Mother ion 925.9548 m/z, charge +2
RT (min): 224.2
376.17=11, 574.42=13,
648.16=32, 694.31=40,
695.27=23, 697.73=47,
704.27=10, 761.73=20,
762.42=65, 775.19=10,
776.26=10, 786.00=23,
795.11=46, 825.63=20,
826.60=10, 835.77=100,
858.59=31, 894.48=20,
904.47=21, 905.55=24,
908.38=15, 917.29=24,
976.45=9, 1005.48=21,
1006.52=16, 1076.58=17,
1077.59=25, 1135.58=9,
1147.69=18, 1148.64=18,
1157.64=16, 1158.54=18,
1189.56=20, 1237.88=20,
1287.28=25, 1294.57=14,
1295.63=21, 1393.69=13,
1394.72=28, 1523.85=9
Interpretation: (+229.16)-TYAEPLTAAM(+15.99)VEFY
Confidence: very strong, 99%
Next best: none close
PTMs: a TMT 6/10/11-plex tag on the N-terminus and oxidation on M10 | Formula: C83[13C]4H128N15[15N]O26S | Theoretical neutral mass: 1849.9011 Da | Bonds covered: 7 of 13 | Precursor neutral mass: 1849.895 Da
Labelled peaks:
704.27 y5
775.19 y6
1157.64 y10
694.31 b4
904.47 b6
1005.48 b7
1076.58 b8
1147.69 b9
1294.57 b10
1393.69 b11
695.27 b4 M+1
1006.52 b7 M+1

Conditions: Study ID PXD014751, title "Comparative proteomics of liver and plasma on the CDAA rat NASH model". The biological material was derived from Rattus norvegicus. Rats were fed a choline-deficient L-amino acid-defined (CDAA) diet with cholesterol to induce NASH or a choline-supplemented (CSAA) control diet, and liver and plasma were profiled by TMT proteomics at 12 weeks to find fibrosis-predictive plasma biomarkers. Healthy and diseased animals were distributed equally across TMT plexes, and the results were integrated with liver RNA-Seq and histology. Recorded for this sample: strain: Han Wistar (RjHan:WI); time: 12 weeks on diet; diet: CDAA and CSAA animals mixed in one TMT plex. Protease for the digest: trypsin. MS instrument: Orbitrap Fusion Lumos | fragmentation: CID. Low-resolution MS/MS; allow 0.5 m/z on fragment masses.